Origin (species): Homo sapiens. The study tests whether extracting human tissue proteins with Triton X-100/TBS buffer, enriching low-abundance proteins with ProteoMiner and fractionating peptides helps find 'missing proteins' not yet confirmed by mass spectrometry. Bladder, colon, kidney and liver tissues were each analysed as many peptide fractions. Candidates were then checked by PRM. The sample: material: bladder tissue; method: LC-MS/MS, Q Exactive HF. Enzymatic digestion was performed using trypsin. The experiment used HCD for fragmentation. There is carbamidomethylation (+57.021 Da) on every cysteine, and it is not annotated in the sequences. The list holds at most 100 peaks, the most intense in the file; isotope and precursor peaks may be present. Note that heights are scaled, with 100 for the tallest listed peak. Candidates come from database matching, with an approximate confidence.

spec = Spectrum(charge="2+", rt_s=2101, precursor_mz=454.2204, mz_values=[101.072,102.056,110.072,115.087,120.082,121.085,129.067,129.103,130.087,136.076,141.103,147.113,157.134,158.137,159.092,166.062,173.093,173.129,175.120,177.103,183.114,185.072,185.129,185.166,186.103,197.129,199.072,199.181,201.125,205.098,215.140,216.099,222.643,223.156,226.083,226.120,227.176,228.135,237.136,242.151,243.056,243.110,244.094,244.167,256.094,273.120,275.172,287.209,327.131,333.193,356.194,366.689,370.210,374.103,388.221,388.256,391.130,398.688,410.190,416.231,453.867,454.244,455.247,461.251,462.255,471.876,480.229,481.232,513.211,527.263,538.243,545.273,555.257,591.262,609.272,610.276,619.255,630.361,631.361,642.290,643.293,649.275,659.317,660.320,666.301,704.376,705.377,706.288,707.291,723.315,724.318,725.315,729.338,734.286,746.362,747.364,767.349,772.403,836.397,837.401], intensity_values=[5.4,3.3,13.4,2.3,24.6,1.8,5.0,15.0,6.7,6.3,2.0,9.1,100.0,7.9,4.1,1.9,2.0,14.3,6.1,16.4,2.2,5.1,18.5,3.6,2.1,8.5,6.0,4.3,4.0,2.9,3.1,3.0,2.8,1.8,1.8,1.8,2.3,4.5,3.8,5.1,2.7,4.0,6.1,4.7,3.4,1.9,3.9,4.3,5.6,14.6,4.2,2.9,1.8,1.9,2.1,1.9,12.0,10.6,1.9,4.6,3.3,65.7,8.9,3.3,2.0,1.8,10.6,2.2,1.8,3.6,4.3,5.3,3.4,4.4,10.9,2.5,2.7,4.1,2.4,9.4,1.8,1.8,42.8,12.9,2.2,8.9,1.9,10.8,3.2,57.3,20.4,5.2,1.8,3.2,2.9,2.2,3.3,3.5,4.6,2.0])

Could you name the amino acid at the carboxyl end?
Lysine [K].

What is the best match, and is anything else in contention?
ALNEM[Oxidation]WK
Posterior probability: 0.99
Next best: n/a

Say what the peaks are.
102.056 imm. E, 129.103 y(1)-H2O, 130.087 y(1)-NH3, 147.113 y(1), 157.134 a(2), 158.137 a(2) isotope, 159.092 imm. W, 185.129 b(2), 333.193 y(2), 391.130 int. NEM[Oxidation], 410.190 y(6)-NH3++, 416.231 y(3)-CH4SO, 480.229 y(3), 481.232 y(3) isotope, 545.273 y(4)-CH4SO, 591.262 y(4)-H2O, 609.272 y(4), 610.276 y(4) isotope, 659.317 y(5)-CH4SO, 660.320 y(5)-CH4SO isotope, 706.288 y(5)-NH3, 707.291 y(5)-NH3 isotope, 723.315 y(5), 724.318 y(5) isotope, 725.315 y(5) 2nd isotope, 772.403 y(6)-CH4SO, 836.397 y(6), 837.401 y(6) isotope

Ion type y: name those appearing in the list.
y1, y2, y3, y4, y5 and y6.